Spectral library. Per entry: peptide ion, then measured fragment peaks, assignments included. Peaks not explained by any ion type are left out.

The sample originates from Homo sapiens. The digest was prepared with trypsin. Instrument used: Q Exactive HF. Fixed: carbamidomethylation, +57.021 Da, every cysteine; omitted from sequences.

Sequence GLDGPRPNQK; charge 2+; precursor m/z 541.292
101.071 6 immonium Q
129.102 52 y1-H2O
130.086 23 y1-NH3
143.118 100 a2
147.113 31 y1
171.114 28 b2
258.144 4 a3
286.139 5 b3
390.211 5 y7-NH3++
398.725 48 y7++
596.314 8 b6
739.416 7 y6
779.423 15 y7-NH3
796.442 30 y7
807.408 8 b8
894.435 5 y8-NH3
911.462 20 y8
Match probability: 0.99

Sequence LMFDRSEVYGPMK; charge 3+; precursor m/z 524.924
104.053 6 immonium M
120.081 17 immonium F
129.103 22 y1-H2O
130.086 31 y1-NH3
136.076 19 immonium Y
147.113 27 y1
155.082 6 internal GP
201.106 6 internal PM-CO
217.137 77 a2
229.101 5 internal PM
278.153 5 y2
375.205 24 y3
419.207 4 internal FDR
432.229 36 y4
533.769 28 y9++
595.290 21 y5
664.818 100 y11++
730.342 51 y12++
Match probability: 0.99